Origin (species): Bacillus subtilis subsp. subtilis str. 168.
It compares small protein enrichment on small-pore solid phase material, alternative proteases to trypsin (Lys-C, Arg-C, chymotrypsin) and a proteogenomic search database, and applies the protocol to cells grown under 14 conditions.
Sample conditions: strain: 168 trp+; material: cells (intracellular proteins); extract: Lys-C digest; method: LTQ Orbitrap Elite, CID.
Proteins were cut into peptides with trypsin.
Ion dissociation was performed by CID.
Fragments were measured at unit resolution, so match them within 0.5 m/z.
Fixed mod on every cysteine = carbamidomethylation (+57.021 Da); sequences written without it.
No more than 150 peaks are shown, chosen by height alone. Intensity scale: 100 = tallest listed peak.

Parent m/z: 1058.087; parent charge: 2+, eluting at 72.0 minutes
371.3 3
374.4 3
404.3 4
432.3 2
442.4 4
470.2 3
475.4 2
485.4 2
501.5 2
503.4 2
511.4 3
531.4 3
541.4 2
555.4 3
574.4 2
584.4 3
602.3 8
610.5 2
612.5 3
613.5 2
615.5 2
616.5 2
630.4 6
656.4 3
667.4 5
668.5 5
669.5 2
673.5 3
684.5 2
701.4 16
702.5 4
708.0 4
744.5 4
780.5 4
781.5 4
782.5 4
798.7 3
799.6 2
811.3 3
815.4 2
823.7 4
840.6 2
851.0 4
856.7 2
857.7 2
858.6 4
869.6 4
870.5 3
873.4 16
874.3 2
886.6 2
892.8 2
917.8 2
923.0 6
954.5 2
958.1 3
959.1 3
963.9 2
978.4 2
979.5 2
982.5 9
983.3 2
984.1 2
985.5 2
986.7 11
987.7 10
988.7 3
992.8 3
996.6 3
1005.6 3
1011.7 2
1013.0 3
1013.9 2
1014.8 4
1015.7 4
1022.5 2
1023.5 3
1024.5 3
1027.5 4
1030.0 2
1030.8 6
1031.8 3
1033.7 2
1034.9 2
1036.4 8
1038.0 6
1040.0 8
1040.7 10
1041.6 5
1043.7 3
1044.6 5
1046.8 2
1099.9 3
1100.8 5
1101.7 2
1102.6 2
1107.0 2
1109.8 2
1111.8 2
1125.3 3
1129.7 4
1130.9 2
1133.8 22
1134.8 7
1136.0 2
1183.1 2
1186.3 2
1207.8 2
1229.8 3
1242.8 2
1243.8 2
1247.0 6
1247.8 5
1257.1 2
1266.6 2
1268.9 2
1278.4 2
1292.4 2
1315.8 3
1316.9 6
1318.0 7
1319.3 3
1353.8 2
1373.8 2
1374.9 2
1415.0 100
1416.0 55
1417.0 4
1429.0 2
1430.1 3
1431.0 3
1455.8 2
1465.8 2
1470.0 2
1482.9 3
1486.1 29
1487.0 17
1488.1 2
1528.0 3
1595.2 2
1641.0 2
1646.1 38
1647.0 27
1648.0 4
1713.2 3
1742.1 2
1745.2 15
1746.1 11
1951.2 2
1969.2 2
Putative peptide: AEAVVCAPALFLEK(+27.99)LASAVK
Est. probability: 0.85
Modified residues: formylation on K14 | Formula: C96H159N23O28S | Monoisotopic mass: 2114.1446 Da | Backbone bonds with an ion: 14 of 19 | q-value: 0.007 | Organism: Bacillus subtilis | Order taken from the database: A1-V4, S17-V19
Fragment ions:
371.3  b_4
404.3  y_4
442.4  a_5
475.4  y_5
602.3  a_6
612.5  b_6-H2O
630.4  b_6
673.5  a_7
701.4  b_7
702.5  b_7 M+1
744.5  y_7
780.5  b_8-H2O
798.7  b_8
799.6  b_8 M+1
869.6  b_9
870.5  b_9 M+1
873.4  y_16++ or y_8
982.5  b_10
986.7  y_9
1111.8  b_11-H2O
1129.7  b_11
1130.9  b_11 M+1
1133.8  y_10
1134.8  y_10 M+1
1242.8  b_12
1243.8  b_12 M+1
1247.0  y_11
1318.0  y_12
1415.0  y_13
1416.0  y_13 M+1
1486.1  y_14
1487.0  y_14 M+1
1528.0  b_14
1641.0  b_15
1646.1  y_15
1647.0  y_15 M+1
1745.2  y_16
1746.1  y_16 M+1
1969.2  b_19